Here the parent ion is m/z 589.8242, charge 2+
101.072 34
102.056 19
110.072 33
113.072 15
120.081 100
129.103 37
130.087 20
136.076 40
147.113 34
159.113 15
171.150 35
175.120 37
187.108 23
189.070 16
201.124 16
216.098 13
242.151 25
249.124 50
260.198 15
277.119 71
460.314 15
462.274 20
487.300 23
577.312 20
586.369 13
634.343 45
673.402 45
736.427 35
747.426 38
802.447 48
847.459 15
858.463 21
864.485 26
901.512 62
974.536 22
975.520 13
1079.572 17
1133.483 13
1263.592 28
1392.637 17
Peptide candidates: {"VSQQFESILK": "near certain"}
Modified residues: none
Formula: C53H87N13O17
Precursor mass error: -0.4 ppm
Intensity explained: 37%
Bonds covered: 7 of 9
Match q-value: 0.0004
Species: Trypanosoma brucei
Precursor neutral mass: 1177.634 Da
Assigned peaks: y1 = 147.113, y2 = 260.198, y4 = 460.314, y6 = 736.427, y7 = 864.485, y9 = 1079.572, b2 = 187.108, y1-H2O = 129.103, y1-NH3 = 130.087, y7-NH3 = 847.459, y8-H2O = 974.536, y8-NH3 = 975.520, a2 = 159.113, imm Q = 101.072, imm E = 102.056, imm F = 120.081

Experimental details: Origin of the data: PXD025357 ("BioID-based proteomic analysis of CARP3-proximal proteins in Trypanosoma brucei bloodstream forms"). The material is from Trypanosoma brucei. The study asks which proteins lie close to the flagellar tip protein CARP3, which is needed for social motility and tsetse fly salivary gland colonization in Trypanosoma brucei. Recorded for this sample: material: cells; time: bloodstream form. Digestion of the proteins employed trypsin. Tandem mass spectra were obtained on Q Exactive. The peak lists were processed by MaxQuant, which moves fragments of known charge to their 1+ m/z.